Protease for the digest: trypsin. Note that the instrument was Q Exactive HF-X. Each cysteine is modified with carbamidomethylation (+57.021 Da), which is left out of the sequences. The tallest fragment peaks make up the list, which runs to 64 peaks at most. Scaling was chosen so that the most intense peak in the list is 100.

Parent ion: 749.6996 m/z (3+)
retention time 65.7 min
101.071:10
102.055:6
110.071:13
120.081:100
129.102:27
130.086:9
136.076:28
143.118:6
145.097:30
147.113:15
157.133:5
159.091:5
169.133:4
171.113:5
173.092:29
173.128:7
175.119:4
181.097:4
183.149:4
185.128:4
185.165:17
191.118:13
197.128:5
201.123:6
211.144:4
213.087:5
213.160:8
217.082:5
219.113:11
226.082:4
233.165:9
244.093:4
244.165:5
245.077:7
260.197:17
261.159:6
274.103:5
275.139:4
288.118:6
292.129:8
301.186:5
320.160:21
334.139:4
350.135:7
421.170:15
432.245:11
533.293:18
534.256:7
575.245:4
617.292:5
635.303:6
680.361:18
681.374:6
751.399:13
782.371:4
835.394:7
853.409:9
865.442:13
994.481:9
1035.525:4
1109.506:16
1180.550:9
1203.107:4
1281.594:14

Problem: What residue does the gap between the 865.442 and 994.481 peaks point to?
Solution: The interval measures 129.039 and matches glutamate (E), residue mass 129.043.

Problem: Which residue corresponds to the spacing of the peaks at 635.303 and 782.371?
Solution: The spacing of 147.068 matches phenylalanine (F), whose residue mass is 147.068.

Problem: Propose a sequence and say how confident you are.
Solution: TAFISDFAITADENAFTGDIK (99%)

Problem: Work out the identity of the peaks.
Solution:
m/z 102.06: Imm-E
m/z 120.08: Imm-F
m/z 129.10: y1-18
m/z 130.09: y1-17
m/z 145.10: a2
m/z 147.11: y1
m/z 157.13: AI-28 internal
m/z 173.09: b2
m/z 173.13: IS-28 internal
m/z 185.13: AI internal
m/z 191.12: AF-28 internal
m/z 201.12: IS internal
m/z 217.08: DE-28 internal
m/z 219.11: AF internal
m/z 226.08: EN-18 internal
m/z 233.17: FI-28 internal
m/z 244.09: EN internal
m/z 245.08: DE internal
m/z 260.20: y2
m/z 261.16: FI internal
m/z 274.10: TGD internal
m/z 288.12: TAD internal
m/z 320.16: b3
m/z 334.14: DFA internal
m/z 350.14: SDF internal
m/z 421.17: SDFA internal
m/z 432.25: y4
m/z 533.29: y5
m/z 617.29: b6-18
m/z 635.30: b6
m/z 680.36: y6
m/z 751.40: y7
m/z 782.37: b7
m/z 835.39: b8-18
m/z 853.41: b8
m/z 865.44: y8
m/z 994.48: y9
m/z 1109.51: y10
m/z 1180.55: y11
m/z 1281.59: y12

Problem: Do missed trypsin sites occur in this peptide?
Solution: No.

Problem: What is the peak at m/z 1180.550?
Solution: That's y11 at m/z 1180.550, in other words the last 11 residues (ADENAFTGDIK), charge 1+.